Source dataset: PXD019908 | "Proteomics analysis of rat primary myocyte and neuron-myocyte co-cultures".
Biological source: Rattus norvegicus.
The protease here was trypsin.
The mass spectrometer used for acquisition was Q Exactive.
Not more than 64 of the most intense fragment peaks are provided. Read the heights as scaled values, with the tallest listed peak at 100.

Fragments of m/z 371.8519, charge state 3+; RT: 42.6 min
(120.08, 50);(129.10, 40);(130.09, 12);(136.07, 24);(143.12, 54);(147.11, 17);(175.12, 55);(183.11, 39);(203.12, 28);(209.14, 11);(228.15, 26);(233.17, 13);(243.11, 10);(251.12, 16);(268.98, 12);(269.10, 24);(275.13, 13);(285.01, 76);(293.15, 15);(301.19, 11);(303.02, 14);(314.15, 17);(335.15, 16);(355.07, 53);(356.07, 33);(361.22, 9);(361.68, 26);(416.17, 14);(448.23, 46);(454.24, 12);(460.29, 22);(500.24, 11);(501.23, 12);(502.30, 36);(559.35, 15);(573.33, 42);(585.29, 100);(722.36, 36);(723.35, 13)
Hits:
  IFMHHLC(+57.02)R	high, 99%
Modifications: carbamidomethylation on C7
Elemental formula: C49H76N16O10S2
Cleavages seen: 5 of 7
Protein: Myb-binding protein 1A (Mybbp1a, O35821)
Residues: 876-883
Order not fixed by the main ion series: I1-M3
Peak labels: 120.08: F immonium, 175.12: y1+, 233.17: a2+, 293.15: y4++, 335.15: y2+, 361.68: y5++, 416.17: int(FMH), 448.23: y3+, 585.29: y4+, 722.36: y5+